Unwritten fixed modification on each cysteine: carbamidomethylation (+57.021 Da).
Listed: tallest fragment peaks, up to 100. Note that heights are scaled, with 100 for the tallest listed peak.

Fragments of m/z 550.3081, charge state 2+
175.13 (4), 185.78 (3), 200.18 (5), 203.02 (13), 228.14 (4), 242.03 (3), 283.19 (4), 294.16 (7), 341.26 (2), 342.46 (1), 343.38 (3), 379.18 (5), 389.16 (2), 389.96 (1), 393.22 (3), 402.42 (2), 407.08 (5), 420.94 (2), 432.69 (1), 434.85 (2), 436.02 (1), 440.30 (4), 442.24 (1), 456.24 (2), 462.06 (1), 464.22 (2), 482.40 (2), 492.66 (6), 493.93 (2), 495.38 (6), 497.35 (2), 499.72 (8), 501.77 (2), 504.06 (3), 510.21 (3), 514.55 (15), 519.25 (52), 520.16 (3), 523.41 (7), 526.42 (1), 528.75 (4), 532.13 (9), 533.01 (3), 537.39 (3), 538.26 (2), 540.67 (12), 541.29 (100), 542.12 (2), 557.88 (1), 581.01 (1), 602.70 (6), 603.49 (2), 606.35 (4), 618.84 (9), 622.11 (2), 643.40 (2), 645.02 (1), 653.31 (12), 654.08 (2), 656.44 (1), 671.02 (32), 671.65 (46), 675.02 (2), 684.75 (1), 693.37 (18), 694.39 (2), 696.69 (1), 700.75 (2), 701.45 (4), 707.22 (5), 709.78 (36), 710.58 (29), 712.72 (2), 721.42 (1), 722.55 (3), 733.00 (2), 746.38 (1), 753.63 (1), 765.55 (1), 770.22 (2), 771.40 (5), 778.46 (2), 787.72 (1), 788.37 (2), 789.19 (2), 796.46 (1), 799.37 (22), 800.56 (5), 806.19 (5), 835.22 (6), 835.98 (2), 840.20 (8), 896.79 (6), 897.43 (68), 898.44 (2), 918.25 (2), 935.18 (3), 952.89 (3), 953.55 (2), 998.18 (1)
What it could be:
  TTGFSNVVFK	99%
Mods: none | Formula: C51H78N12O15 | Intensity explained: 35% | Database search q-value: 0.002 | Observed mass: 1098.602 Da | Order not fixed by the main ion series: G3-F4, N6-V7
Ion assignments: 294.16 [y2]; 393.22 [y3]; 606.35 [y5]; 693.37 [y6]; 897.43 [y8]; 499.72 [y9++]; 203.02 [b2]; 407.08 [b4]; 707.22 [b7]; 953.55 [b9]; 242.03 [b3-H2O]; 175.13 [a2]; 379.18 [a4]; 541.29 [precursor-H2O++]; 694.39 [y6 13C]; 898.44 [y8 13C]

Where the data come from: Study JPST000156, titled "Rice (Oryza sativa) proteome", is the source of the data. Origin (species): Oryza sativa. Recorded for this sample: material: undifferentiated cultured cells; extract: tryptic digest; fraction: SCX fraction 5. Digestion: trypsin. The instrument in this experiment was LTQ Orbitrap. Fragment masses are of low resolution, good to about 0.5 m/z.